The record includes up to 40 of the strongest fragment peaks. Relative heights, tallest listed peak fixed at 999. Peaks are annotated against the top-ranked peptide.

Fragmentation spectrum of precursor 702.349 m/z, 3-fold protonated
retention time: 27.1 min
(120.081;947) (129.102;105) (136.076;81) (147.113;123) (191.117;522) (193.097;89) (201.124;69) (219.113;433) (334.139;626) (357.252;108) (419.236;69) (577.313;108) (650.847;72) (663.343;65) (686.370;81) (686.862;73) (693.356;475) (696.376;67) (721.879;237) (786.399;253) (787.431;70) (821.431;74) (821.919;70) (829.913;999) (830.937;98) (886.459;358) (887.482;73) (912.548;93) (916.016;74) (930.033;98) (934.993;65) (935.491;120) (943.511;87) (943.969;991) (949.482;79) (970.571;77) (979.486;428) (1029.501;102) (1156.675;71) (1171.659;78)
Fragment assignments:
m/z 829.913: y15++
m/z 943.969: y17++
m/z 120.081: Imm-F
m/z 334.139: b3
m/z 191.117: a2
m/z 219.113: b2
m/z 979.486: y18++
m/z 886.459: y16++
m/z 786.399: y14++
m/z 721.879: y13++
m/z 147.113: y1
m/z 129.102: y1-H2O
m/z 650.847: y11++
m/z 201.124: y2-NH3
ID: FADLSEAANRN[+0.9840]NDALRQAK 30% / FADLSEAAN[+0.9840]RNNDALRQAK 25% / FADLSEAANRNNDALRQ[+0.9840]AK 25% / FADLSEAANRNN[+0.9840]DALRQAK 15%
The fragments leave the site open.
Species: Homo sapiens | Precursor neutral mass: 2104.025 Da

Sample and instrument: The sample originates from Homo sapiens. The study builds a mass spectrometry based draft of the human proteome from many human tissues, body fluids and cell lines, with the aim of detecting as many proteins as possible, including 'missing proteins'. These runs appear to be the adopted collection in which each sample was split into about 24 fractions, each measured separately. The peptides come from proteins digested with trypsin. Fragmentation was done with HCD.